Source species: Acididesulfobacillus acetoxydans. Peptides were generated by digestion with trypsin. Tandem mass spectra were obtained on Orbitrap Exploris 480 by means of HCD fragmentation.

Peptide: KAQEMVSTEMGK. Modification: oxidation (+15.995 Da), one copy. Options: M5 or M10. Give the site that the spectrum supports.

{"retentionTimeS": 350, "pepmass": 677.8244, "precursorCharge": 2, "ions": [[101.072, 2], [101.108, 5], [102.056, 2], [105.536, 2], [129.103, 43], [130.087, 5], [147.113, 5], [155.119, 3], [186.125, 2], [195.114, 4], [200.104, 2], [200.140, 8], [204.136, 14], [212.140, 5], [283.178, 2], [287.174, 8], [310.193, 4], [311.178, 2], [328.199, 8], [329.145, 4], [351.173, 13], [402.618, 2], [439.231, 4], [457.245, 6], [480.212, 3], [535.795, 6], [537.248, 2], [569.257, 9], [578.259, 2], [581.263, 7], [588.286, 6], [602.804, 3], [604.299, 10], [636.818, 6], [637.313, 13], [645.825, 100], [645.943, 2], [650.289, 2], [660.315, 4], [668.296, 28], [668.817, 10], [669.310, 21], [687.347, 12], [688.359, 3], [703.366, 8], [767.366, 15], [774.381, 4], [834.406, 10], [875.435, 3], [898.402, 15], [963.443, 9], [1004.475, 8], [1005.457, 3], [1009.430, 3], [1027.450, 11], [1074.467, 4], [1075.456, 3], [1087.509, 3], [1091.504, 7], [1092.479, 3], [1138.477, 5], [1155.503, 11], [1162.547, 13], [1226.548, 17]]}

The site is M10, that is, KAQEMVSTEM(ox)GK. For y3 at 351.173, y6 at 668.296 and y7 at 767.366, M10 gives a match and placement on M5 gives none.

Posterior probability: 99%
Marked peaks: Imm-Q at 101.07, a1 at 101.11, Imm-E at 102.06, y1-H2O at 129.10, y1-NH3 at 130.09, y1 at 147.11, y2-H2O at 186.13, internal AQ at 200.10, b2 at 200.14, y2 at 204.14, y3-CH4SO at 287.17, b3-H2O at 310.19, b3-NH3 at 311.18, b3 at 328.20, internal AQE at 329.15, y3 at 351.17, b4-H2O at 439.23, b4 at 457.25, y4 at 480.21, y10-H2O++ at 569.26, y10++ at 578.26, y5 at 581.26, b5 at 588.29, y6-CH4SO at 604.30, prec-CH4SO++ at 645.83, y6-H2O at 650.29, y6 at 668.30, prec-H2O++ at 668.82, prec-NH3++ at 669.31, b6 at 687.35, y7-CH4SO at 703.37, y7 at 767.37, b7 at 774.38, y8-CH4SO at 834.41, b8 at 875.44, y8 at 898.40, b9 at 1004.48, y9-H2O at 1009.43, y9 at 1027.45, b10-CH4SO at 1087.51, y10-CH4SO at 1091.50, y10-NH3 at 1138.48, y10 at 1155.50, y11-CH4SO at 1162.55, y11 at 1226.55